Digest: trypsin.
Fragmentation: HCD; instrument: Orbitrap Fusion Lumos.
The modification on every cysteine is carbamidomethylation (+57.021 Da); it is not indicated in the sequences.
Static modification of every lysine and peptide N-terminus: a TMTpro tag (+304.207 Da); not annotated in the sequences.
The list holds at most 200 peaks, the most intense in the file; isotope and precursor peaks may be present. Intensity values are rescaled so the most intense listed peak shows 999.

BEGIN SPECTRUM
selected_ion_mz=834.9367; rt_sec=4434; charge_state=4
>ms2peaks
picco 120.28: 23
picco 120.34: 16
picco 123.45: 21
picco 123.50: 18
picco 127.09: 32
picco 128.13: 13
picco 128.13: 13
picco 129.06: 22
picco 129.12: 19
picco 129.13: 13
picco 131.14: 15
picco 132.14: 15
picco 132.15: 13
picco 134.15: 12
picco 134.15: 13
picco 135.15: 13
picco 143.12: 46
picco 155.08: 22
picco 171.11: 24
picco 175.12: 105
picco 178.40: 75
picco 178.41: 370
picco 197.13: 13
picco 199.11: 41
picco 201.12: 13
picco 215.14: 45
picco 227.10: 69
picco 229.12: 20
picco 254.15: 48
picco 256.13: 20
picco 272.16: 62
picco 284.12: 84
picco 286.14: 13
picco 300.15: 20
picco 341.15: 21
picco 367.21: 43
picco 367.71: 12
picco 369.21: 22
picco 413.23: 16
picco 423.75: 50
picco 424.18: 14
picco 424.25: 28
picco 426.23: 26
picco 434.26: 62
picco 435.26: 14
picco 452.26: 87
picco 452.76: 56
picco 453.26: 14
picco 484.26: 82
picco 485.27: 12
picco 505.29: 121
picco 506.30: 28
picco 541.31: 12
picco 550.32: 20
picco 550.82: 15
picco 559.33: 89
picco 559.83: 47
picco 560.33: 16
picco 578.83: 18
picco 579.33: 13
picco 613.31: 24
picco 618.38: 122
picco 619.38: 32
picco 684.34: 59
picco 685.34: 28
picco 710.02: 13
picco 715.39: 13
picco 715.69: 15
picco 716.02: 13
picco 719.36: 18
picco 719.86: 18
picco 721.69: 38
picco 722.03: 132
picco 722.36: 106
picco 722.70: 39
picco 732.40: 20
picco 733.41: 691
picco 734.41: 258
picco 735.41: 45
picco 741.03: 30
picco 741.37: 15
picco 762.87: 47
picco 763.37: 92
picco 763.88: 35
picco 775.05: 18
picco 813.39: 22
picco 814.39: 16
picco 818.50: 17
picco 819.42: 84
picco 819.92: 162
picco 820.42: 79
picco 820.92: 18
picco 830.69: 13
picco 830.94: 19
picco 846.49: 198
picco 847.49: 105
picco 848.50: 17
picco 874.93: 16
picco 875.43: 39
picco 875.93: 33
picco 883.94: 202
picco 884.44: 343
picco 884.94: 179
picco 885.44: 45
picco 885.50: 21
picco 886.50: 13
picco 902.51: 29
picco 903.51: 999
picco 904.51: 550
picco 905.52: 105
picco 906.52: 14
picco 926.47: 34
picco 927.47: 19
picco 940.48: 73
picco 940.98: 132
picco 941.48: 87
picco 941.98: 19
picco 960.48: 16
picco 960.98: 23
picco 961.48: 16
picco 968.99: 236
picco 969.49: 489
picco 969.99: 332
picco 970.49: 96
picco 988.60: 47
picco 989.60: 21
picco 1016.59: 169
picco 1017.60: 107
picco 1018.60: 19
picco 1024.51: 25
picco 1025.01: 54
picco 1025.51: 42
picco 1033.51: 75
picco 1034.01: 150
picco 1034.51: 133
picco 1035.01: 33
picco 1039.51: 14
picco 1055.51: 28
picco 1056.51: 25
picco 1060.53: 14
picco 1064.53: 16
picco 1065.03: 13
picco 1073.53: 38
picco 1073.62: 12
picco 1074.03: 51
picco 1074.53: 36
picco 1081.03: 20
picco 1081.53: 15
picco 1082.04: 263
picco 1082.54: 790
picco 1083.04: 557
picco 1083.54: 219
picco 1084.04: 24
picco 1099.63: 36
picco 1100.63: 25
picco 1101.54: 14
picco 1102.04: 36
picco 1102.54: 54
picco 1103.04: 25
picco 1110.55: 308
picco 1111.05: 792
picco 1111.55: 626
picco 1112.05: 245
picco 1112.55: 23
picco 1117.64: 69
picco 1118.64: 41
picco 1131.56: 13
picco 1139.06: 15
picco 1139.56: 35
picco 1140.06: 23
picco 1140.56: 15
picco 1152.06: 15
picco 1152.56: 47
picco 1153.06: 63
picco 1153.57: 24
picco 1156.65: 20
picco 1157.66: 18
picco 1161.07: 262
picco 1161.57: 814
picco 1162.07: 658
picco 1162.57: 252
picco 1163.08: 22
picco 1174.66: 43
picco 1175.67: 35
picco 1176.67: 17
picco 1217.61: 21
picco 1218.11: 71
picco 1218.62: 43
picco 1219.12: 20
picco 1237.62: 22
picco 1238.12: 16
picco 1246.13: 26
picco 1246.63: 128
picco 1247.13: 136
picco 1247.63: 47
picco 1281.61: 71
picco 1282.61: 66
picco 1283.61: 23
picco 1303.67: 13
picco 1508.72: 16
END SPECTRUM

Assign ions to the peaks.
y_1 +R = 175.12, y_3 +TH = 413.23, y_4 +A = 484.26, y_5 +E = 613.31, y_6 +A = 684.34, y_7 +E = 813.39, y_8 +L = 926.47, y_9 +E = 1055.51, y_11 +PE = 1281.61, y_12++ +R = 719.36, y_13++ +S = 762.87, y_14++ +I = 819.42, y_15++ +E = 883.94, y_16++ +I = 940.48, y_17++ +G = 968.99, y_18++ +E = 1033.51, y_19++ +P = 1082.04, y_19+++ = 721.69, y_20++ +G = 1110.55, y_21++ +T = 1161.07, y_22++ +I = 1217.61, y_23++ +G = 1246.13, b_1 +E = 434.26, b_2 +A = 505.29, b_3 +L = 618.38, b_4 +D = 733.41, b_5 +L = 846.49, b_6 +G = 903.51, b_7 +I = 1016.59, b_8 +T = 1117.64, b_9 +G = 1174.66, y_15-H2O++ = 874.93, y_17-NH3++ = 960.48, y_18-H2O++ = 1024.51, y_18-NH3++ = 1025.01, y_19-NH3++ = 1073.53, y_20-H2O++ = 1101.54, y_20-NH3++ = 1102.04, y_21-H2O++ = 1152.06, y_21-NH3++ = 1152.56, y_23-NH3++ = 1237.62, b_4-H2O = 715.39, b_6-H2O = 885.50, b_8-H2O = 1099.63, b_9-H2O = 1156.65, a_5 = 818.50, a_7 = 988.60, parent-NH3++++ = 830.69, int. GP-CO = 127.09, int. LG-CO = 143.12, int. GP = 155.08, int. LG = 171.11, int. IT-H2O = 197.13, int. PE-CO = 199.11, int. IS = 201.12, int. IT = 215.14, int. PE = 227.10, int. LD = 229.12, int. GIT-H2O = 254.15, int. TGP = 256.13, int. GIT = 272.16, int. GPE = 284.12, int. DLG = 286.14, int. ALD = 300.15, int. GPEG = 341.15, int. ITGP = 369.21, reporter ion = 128.13, reporter ion = 128.13, reporter ion = 129.13, reporter ion = 131.14, reporter ion = 132.14, reporter ion = 132.15, reporter ion = 134.15, reporter ion = 134.15, reporter ion = 135.15, b_1 M+1 = 435.26, y_4 M+1 = 485.27, b_2 M+1 = 506.30, b_3 M+1 = 619.38, y_6 M+1 = 685.34, y_12++ M+1 = 719.86, b_4 M+1 = 734.41, b_4 M+2 = 735.41, y_7 M+1 = 814.39, y_14++ M+1 = 819.92, y_14++ M+2 = 820.42, y_14++ M+3 = 820.92, parent-NH3++++ M+1 = 830.94, b_5 M+1 = 847.49, b_5 M+2 = 848.50, y_15++ M+1 = 884.44, y_15++ M+2 = 884.94, y_15++ M+3 = 885.44, b_6-H2O M+1 = 886.50, b_6 M+1 = 904.51, b_6 M+2 = 905.52, b_6 M+3 = 906.52, y_8 M+1 = 927.47, y_16++ M+1 = 940.98, y_16++ M+2 = 941.48, y_16++ M+3 = 941.98, y_17-NH3++ M+1 = 960.98, y_17-NH3++ M+2 = 961.48, y_17++ M+1 = 969.49, y_17++ M+2 = 969.99, y_17++ M+3 = 970.49, a_7 M+1 = 989.60, b_7 M+1 = 1017.60, b_7 M+2 = 1018.60, y_18-NH3++ M+1 = 1025.51, y_18++ M+1 = 1034.01, y_18++ M+2 = 1034.51, y_18++ M+3 = 1035.01, y_9 M+1 = 1056.51, y_19-NH3++ M+1 = 1074.03, y_19-NH3++ M+2 = 1074.53, b_8-H2O M+1 = 1100.63, y_20-NH3++ M+1 = 1102.54, y_20-NH3++ M+2 = 1103.04, y_20++ M+1 = 1111.05, y_20++ M+2 = 1111.55, y_20++ M+3 = 1112.05, b_8 M+1 = 1118.64, y_21-NH3++ M+1 = 1153.06, y_21-NH3++ M+2 = 1153.57, b_9-H2O M+1 = 1157.66, b_9 M+1 = 1175.67, b_9 M+2 = 1176.67, y_23-NH3++ M+1 = 1238.12, y_11 M+1 = 1282.61, y_11 M+2 = 1283.61

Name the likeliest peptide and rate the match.
EALDLGITGPEGIEISRPEELEAEATHR - 99%

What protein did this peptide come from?
Dihydropyrimidinase-related protein 5 (DPYSL5, Q9BPU6), residues 204 to 231.

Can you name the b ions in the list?
b1, b2, b3, b4, b5, b6, b7, b8 and b9.